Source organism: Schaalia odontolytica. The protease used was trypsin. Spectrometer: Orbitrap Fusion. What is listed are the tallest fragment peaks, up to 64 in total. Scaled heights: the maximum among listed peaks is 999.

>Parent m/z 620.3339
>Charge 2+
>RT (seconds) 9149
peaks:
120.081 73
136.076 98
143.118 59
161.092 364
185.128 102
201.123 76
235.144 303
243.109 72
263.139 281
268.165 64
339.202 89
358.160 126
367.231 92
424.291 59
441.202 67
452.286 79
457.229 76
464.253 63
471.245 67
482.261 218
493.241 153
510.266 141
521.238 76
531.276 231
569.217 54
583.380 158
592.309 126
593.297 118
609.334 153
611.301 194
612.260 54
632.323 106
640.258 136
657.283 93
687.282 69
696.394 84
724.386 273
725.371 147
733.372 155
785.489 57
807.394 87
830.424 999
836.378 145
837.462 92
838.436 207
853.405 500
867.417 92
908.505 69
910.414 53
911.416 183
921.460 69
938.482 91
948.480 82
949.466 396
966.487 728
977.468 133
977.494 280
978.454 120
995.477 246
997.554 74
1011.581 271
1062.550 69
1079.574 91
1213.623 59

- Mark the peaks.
  y2 +AA at 161.092, y10 at 997.554, b3 +GAN at 243.109, b6 +PGL at 510.266, b7 +V at 609.334, b9 +DE at 853.405, b10 +I at 966.487, b11 +I at 1079.574, b6-NH3 at 493.241, b7-NH3 at 592.309, b9-NH3 at 836.378, b10-H2O at 948.480, b10-NH3 at 949.466, b11-NH3 at 1062.550, internal PGL at 268.165, internal DEI at 358.160, internal PGLV at 367.231, internal LVDE at 457.229, internal DEII at 471.245, internal PGLVD at 482.261, internal PGLVDE at 611.301

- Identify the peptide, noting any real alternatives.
  1) GANPGLVDEIIAA | 99%

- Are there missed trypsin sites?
  No missed sites.